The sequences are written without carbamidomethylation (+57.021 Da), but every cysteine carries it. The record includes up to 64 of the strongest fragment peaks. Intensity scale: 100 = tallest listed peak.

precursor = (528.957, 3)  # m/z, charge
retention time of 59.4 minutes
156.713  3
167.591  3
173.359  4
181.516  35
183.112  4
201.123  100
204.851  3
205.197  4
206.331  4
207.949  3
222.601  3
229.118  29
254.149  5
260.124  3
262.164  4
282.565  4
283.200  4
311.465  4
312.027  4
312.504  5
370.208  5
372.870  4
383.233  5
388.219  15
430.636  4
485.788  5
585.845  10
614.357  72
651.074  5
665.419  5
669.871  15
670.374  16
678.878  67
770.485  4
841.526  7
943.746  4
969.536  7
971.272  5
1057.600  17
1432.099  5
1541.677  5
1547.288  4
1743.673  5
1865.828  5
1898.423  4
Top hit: DLEGISEALRIPGSK
Estimated confidence: 0.99
Calculated mass: 1583.8519 Da
Taxon: Chlamydomonas reinhardtii
Annotated peaks: a2 (201.123) | y12²⁺ (614.357) | y13²⁺ (678.878) | b2 (229.118) | y10 (1057.600) | y13-H2O²⁺ 13C (670.374) | y4 (388.219) | y13-H2O²⁺ (669.871) | y11²⁺ (585.845) | y8 (841.526) | y4-H2O (370.208) | y9²⁺ (485.788) | y7 (770.485)

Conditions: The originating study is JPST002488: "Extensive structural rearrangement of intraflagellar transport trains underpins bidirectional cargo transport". The sample is from Chlamydomonas reinhardtii. Conditions of this sample: strain: CC-4422 (dhc1b-3, mt+); genotype: dhc1b-3 temperature-sensitive dynein-2 heavy chain mutant; material: cilia; treatment: 34 °C for 10 hours, in situ DSSO cross-linking; medium: Tris-acetate-phosphate (TAP); extract: DSSO cross-linked peptides, size exclusion chromatography fraction; fraction: SEC C4. Enzyme: trypsin. The instrument in this experiment was Orbitrap Eclipse.